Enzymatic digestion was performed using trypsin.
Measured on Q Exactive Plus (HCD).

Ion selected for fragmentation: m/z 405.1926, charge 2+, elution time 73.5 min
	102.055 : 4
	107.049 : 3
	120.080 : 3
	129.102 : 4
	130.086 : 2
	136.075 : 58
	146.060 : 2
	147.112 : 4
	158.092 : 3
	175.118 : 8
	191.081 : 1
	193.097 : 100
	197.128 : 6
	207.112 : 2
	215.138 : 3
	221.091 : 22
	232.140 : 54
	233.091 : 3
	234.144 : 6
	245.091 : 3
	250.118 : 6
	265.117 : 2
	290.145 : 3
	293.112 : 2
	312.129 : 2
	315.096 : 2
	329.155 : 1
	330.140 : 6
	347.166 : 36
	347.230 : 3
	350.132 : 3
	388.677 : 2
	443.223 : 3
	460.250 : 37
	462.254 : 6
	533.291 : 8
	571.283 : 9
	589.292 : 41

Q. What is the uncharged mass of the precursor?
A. With 1.00728 as the proton mass, (m/z − 1.00728) × 2 = 808.371 Da.

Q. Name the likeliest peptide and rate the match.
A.
#1 GYELN(deam)GR (near certain)

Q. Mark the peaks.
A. a2 at 193.097, imm Y at 136.075, y2 at 232.140, y5 at 589.292, y4 at 460.250, y3 at 347.166, b2 at 221.091, y5-18 at 571.283, y1 at 175.118, y3-17 at 330.140, imm E at 102.055, b3 at 350.132, y1-17 at 158.092, y4-17 at 443.223, int. YE-28 at 265.117, int. YE at 293.112, y3-18 at 329.155

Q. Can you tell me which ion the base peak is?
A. At m/z 193.097: a2, corresponding to the first 2 residues (GY), charge 1+, minus CO.

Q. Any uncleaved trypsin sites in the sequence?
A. The peptide contains none.

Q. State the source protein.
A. Protein GrpE (grpE, O30862), residues 183 to 189.

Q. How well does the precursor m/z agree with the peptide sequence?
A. Against the calculated m/z of 405.1930, the error is -1.1 ppm.